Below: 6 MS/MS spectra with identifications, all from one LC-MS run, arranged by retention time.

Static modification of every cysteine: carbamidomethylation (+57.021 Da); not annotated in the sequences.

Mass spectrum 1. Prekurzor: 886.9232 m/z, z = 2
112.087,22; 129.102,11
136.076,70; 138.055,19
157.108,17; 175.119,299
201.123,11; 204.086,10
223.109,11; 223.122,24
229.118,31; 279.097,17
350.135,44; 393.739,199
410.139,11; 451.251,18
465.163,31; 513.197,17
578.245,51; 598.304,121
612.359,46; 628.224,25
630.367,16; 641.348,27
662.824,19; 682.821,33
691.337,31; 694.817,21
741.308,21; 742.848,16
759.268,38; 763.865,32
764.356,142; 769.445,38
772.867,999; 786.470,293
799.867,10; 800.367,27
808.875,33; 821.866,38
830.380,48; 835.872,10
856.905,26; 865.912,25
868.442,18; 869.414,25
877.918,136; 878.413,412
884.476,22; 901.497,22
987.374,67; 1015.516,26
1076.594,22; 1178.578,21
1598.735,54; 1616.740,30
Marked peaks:
| m/z | ion |
|---|---|
| 175.119 | y1 +R |
| 786.470 | y6 |
| 901.497 | y7 +D |
| 451.251 | y7++ |
| 598.304 | y9++ +YM |
| 662.824 | y10++ +E |
| 691.337 | y11++ +G |
| 772.867 | y12++ +Y |
| 830.380 | y13++ +D |
| 229.118 | b2 +ID |
| 578.245 | b5 +YGE |
| 741.308 | b6 +Y |
| 987.374 | b8 +MD |
| 1598.735 | b13 |
| 799.867 | b13++ |
| 157.108 | y1-H2O |
| 641.348 | y5-NH3 |
| 769.445 | y6-NH3 |
| 884.476 | y7-NH3 |
| 1015.516 | y8-NH3 |
| 1178.578 | y9-NH3 |
| 682.821 | y11-NH3++ |
| 763.865 | y12-H2O++ |
| 764.356 | y12-NH3++ |
| 821.866 | y13-NH3++ |
| 201.123 | a2 |
| 877.918 | p-H2O++ |
| 878.413 | p-NH3++ |
| 279.097 | internal DY |
| 350.135 | internal YGE |
| 410.139 | internal YMD |
| 465.163 | internal DYGE |
| 513.197 | internal YGEY |
| 112.087 | imm R-NH3 |
| 136.076 | imm Y |
Peptide call: IDYGEYMDKNNVRR
Estimated confidence: confident
Alternatives: none in contention
Explained intensity: 83%; Order not fixed by the main ion series: K9-R13

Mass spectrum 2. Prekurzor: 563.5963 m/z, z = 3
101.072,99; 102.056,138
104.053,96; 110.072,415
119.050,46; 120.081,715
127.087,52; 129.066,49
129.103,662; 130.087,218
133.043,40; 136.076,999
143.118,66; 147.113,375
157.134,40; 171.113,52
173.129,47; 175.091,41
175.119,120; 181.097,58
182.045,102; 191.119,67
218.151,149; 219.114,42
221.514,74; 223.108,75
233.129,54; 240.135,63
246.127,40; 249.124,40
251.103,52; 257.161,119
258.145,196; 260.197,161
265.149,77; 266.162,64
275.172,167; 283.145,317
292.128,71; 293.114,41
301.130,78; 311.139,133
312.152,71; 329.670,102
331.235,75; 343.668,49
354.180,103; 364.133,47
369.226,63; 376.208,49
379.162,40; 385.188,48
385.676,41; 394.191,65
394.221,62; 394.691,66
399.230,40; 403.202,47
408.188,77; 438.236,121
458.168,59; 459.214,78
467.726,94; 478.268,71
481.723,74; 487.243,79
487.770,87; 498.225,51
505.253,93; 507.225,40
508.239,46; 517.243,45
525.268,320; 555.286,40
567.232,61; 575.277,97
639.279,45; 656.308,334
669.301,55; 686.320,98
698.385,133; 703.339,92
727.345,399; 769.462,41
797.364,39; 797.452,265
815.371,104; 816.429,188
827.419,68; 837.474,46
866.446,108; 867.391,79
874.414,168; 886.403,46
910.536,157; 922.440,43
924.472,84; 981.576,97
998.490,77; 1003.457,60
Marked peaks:
| m/z | ion |
|---|---|
| 147.113 | y1 +K |
| 275.172 | y2 +Q |
| 438.236 | y3 +Y |
| 525.268 | y4 +S |
| 656.308 | y5 +M |
| 727.345 | y6 +A |
| 874.414 | y7 +F |
| 1003.457 | y8 +E |
| 266.162 | b2 +HK |
| 394.221 | b3 +Q |
| 686.320 | b5 +YE |
| 343.668 | b5++ |
| 815.371 | b6 +E |
| 408.188 | b6++ |
| 481.723 | b7++ +F |
| 517.243 | b8++ +A |
| 129.103 | y1-H2O |
| 130.087 | y1-NH3 |
| 257.161 | y2-H2O |
| 258.145 | y2-NH3 |
| 508.239 | y4-NH3 |
| 639.279 | y5-NH3 |
| 376.208 | b3-H2O |
| 669.301 | b5-NH3 |
| 797.364 | b6-H2O |
| 191.119 | internal FA-CO |
| 219.114 | internal FA |
| 223.108 | internal SY-CO |
| 251.103 | internal SY |
| 292.128 | internal QY |
| 293.114 | internal YE |
| 379.162 | internal SYQ |
| 101.072 | imm Q |
| 102.056 | imm E |
| 104.053 | imm M |
| 110.072 | imm H |
| 120.081 | imm F |
| 136.076 | imm Y |
Peptide call: HKQYEEFAMSYQK
Estimated confidence: confident
Alternatives: none in contention
Explained intensity: 57%; Order not fixed by the main ion series: H1-K2, Y4-E5

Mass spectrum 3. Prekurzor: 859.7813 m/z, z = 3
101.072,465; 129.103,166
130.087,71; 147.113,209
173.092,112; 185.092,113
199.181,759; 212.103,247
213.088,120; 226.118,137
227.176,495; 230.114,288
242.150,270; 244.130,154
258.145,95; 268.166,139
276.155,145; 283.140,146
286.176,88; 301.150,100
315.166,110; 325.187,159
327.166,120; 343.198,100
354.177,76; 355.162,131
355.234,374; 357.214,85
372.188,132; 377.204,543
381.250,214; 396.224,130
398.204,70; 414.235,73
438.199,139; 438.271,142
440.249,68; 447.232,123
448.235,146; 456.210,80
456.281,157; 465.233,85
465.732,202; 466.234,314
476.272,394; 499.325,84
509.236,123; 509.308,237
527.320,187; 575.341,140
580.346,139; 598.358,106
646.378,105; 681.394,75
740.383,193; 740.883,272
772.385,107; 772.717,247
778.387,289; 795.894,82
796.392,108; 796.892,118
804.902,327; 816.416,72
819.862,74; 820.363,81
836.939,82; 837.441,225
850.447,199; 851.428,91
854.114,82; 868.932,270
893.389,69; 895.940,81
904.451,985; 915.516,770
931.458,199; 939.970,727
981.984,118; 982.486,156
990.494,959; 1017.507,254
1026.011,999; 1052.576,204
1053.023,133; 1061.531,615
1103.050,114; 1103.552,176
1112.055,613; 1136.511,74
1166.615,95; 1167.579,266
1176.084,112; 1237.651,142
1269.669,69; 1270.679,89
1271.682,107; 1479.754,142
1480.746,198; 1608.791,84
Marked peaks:
| m/z | ion |
|---|---|
| 147.113 | y1 +K |
| 276.155 | y2 +E |
| 377.204 | y3 +T |
| 476.272 | y4 +V |
| 575.341 | y5 +V |
| 646.378 | y6 +A |
| 915.516 | y9 +PTA |
| 1052.576 | y10 +H |
| 1166.615 | y11 +N |
| 1237.651 | y12 +A |
| 1479.754 | y15 +GGQ |
| 740.383 | y15++ |
| 1608.791 | y16 +Q[Deamidated] |
| 804.902 | y16++ |
| 868.932 | y17++ +Q |
| 904.451 | y18++ +A |
| 939.970 | y19++ +A |
| 990.494 | y20++ +T |
| 1026.011 | y21++ +A |
| 1061.531 | y22++ +A |
| 1112.055 | y23++ +T |
| 1176.084 | y24++ +Q |
| 227.176 | b2 +LL |
| 355.234 | b3 +Q |
| 456.281 | b4 +T |
| 527.320 | b5 +A |
| 598.358 | b6 +A |
| 129.103 | y1-H2O |
| 130.087 | y1-NH3 |
| 258.145 | y2-H2O |
| 795.894 | y16-H2O++ |
| 796.392 | y16-NH3++ |
| 895.940 | y18-NH3++ |
| 931.458 | y19-NH3++ |
| 981.984 | y20-NH3++ |
| 1017.507 | y21-NH3++ |
| 1053.023 | y22-NH3++ |
| 1103.050 | y23-H2O++ |
| 1167.579 | y24-NH3++ |
| 438.271 | b4-H2O |
| 509.308 | b5-H2O |
| 580.346 | b6-H2O |
| 681.394 | b7-H2O |
| 199.181 | a2 |
| 499.325 | a5 |
| 173.092 | internal TA |
| 212.103 | internal QT-H2O |
| 226.118 | internal TAA-H2O |
| 230.114 | internal QT |
| 242.150 | internal LQ |
| 244.130 | internal TAA |
| 283.140 | internal QTA-H2O |
| 301.150 | internal QTA |
| 315.166 | internal AATA |
| 325.187 | internal LQT-H2O |
| 343.198 | internal LQT |
| 372.188 | internal QTAA |
| 414.235 | internal LQTA |
| 440.249 | internal PTAAV |
| 101.072 | imm Q |
| 740.883 | y15++ isotope |
| 796.892 | y16-NH3++ isotope |
| 982.486 | y20-NH3++ isotope |
| 1103.552 | y23-H2O++ isotope |
| 1480.746 | y15 isotope |
Peptide call: LLQTAATAAQQ[Deamidated]GGQANHPTAAVVTEK
Estimated confidence: fairly confident
Alternatives: LLQTAATAAQQGGQ[Deamidated]ANHPTAAVVTEK (doubtful)
The fragments leave the site open.
Explained intensity: 79%; Order not fixed by the main ion series: G12-Q14, P18-A20

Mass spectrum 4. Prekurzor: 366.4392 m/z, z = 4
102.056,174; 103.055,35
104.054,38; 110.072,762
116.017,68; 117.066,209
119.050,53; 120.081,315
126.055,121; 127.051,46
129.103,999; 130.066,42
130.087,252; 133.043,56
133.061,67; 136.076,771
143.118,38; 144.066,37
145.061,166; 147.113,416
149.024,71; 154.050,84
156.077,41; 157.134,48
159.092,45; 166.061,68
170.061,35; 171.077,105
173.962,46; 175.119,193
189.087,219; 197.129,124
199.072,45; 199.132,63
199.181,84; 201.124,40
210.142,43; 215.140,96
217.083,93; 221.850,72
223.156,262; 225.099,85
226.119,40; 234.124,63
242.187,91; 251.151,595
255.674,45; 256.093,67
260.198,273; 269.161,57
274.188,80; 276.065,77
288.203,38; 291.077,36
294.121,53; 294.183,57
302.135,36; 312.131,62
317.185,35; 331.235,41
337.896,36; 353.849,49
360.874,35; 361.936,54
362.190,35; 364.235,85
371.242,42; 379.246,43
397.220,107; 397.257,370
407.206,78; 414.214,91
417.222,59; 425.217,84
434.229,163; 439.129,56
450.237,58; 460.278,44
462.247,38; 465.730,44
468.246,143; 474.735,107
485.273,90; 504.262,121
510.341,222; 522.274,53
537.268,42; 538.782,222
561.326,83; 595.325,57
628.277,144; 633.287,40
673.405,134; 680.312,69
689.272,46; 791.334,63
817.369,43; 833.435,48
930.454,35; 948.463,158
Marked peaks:
| m/z | ion |
|---|---|
| 147.113 | y1 +K |
| 260.198 | y2 +L |
| 397.257 | y3 +H |
| 199.132 | y3++ |
| 510.341 | y4 +I |
| 255.674 | y4++ |
| 673.405 | y5 +Y |
| 833.435 | y6 +C |
| 417.222 | y6++ |
| 948.463 | y7 +D |
| 474.735 | y7++ |
| 538.782 | y8++ +K |
| 595.325 | y9++ +L |
| 397.220 | y9+++ |
| 145.061 | b2 +GS |
| 129.103 | y1-H2O |
| 130.087 | y1-NH3 |
| 242.187 | y2-H2O |
| 379.246 | y3-H2O |
| 930.454 | y7-H2O |
| 465.730 | y7-H2O++ |
| 127.051 | b2-H2O |
| 256.093 | b3-H2O |
| 117.066 | a2 |
| 361.936 | p-H2O++++ |
| 364.235 | internal IHL |
| 414.214 | internal YIH |
| 439.129 | internal DCY |
| 102.056 | imm E |
| 110.072 | imm H |
| 133.043 | imm C(cam) |
| 136.076 | imm Y |
| 362.190 | p-H2O++++ isotope |
Peptide call: GSELKDCYIHLK
Estimated confidence: confident
Alternatives: none in contention
Explained intensity: 53%; Order not fixed by the main ion series: G1-S2

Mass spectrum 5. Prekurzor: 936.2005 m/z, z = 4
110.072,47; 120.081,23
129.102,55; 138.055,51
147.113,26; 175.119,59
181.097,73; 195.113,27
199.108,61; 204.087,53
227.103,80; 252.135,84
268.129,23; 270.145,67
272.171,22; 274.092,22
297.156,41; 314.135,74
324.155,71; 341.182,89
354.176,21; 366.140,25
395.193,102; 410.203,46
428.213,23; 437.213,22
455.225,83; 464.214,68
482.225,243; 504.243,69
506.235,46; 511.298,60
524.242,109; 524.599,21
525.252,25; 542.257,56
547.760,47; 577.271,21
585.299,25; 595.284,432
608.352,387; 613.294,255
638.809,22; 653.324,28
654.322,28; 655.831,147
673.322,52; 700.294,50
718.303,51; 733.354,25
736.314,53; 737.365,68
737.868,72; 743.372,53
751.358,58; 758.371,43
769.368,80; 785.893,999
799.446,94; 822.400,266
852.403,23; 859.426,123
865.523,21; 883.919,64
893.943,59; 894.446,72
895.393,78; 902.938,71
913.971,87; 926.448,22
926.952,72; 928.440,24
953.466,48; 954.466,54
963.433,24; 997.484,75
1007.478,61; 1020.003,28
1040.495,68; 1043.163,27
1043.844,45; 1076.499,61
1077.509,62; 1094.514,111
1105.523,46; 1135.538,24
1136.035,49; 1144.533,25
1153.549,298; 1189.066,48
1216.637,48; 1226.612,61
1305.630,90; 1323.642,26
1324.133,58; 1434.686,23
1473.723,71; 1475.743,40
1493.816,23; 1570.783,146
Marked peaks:
| m/z | ion |
|---|---|
| 175.119 | y1 +R |
| 511.298 | y5 |
| 608.352 | y6 +P |
| 1305.630 | y13 |
| 653.324 | y13++ |
| 1473.723 | y15 +PA |
| 737.365 | y15++ |
| 1570.783 | y16 +P |
| 785.893 | y16++ |
| 859.426 | y17++ +F |
| 902.938 | y18++ +S |
| 953.466 | y19++ +T |
| 1040.495 | y21++ +SS |
| 1153.549 | y23++ +PE |
| 769.368 | y23+++ |
| 1189.066 | y24++ +A |
| 1323.642 | y27++ +PTA |
| 1043.163 | y32+++ |
| 893.943 | y18-H2O++ |
| 1144.533 | y23-H2O++ |
| 252.135 | internal PTA-H2O |
| 270.145 | internal PTA |
| 314.135 | internal PES |
| 324.155 | internal PPE |
| 341.182 | internal PTAA |
| 395.193 | internal APPE |
| 482.225 | internal PPEAS |
| 110.072 | imm H |
| 120.081 | imm F |
| 737.868 | y15++ isotope |
| 894.446 | y18-H2O++ isotope |
| 1324.133 | y27++ isotope |
Peptide call: [Acetyl]-AGQGTSAPPEASPTAAPESSTSFPPAPTSGMSHPPPAAR
Estimated confidence: fairly confident
Alternatives: none in contention
Explained intensity: 48%; Order not fixed by the main ion series: A1-A7, P8-S12, P13-A15, P17-E18, P25-A26, P27-H33, P35-A38

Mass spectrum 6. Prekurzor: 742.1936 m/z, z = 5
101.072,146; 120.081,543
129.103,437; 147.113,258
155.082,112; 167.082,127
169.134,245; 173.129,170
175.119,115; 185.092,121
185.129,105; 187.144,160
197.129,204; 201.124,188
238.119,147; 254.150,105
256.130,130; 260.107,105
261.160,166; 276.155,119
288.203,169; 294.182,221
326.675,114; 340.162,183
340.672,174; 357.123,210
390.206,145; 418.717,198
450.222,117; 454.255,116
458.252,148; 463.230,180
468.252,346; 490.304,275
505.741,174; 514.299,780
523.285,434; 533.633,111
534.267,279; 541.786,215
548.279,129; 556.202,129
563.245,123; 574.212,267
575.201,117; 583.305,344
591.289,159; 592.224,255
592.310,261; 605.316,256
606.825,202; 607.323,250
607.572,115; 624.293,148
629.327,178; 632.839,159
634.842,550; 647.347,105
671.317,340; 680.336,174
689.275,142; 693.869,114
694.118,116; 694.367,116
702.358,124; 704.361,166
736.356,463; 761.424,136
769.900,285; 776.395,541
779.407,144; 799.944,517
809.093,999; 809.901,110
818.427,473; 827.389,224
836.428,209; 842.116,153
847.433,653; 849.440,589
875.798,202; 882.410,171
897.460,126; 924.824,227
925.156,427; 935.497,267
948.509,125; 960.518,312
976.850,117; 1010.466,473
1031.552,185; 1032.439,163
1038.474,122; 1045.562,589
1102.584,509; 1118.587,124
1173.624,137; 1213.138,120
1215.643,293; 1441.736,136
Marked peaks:
| m/z | ion |
|---|---|
| 147.113 | y1 +K |
| 294.182 | y2 +F |
| 197.129 | y3++ +V |
| 490.304 | y4 +P |
| 761.424 | y7 +DGV |
| 799.944 | y15++ |
| 533.633 | y15+++ |
| 1213.138 | y23++ |
| 809.093 | y23+++ |
| 842.116 | y24+++ +V |
| 875.798 | y25+++ +T |
| 924.824 | y26+++ +F |
| 976.850 | y28+++ +GV |
| 680.336 | b6 |
| 340.672 | b6++ |
| 779.407 | b7 +V |
| 390.206 | b7++ |
| 836.428 | b8 +G |
| 418.717 | b8++ |
| 935.497 | b9 +V |
| 468.252 | b9++ |
| 541.786 | b10++ +F |
| 592.310 | b11++ +T |
| 129.103 | y1-H2O |
| 948.509 | y18-NH3++ |
| 583.305 | b11-H2O++ |
| 632.839 | b12-H2O++ |
| 254.150 | internal GVP |
| 120.081 | imm F |
| 925.156 | y26+++ isotope |
Peptide call: KEGHEVVGVFTVPDKDGKADPLGLEAEKDGVPVFK
Estimated confidence: fairly confident
Alternatives: none in contention
Explained intensity: 33%; Order not fixed by the main ion series: K1-V6, P13-D20, P21-K28, D29-V31
Apparently also in the isolation window: QMNMSPPPGNAGPVIMSIEEK (3+, m/z 743.02): b2 260.107, y2 276.155, b5 592.224, y5 605.316, b6 689.275, y6 736.356, y7 849.440, y9 1045.562, y10 1102.584, y11 1173.624, y14 1441.736

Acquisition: Material from Homo sapiens was analysed. The sample: material: bladder tissue; method: LC-MS/MS, Q Exactive HF. Proteolytic enzyme: trypsin. Fragmentation technique: HCD.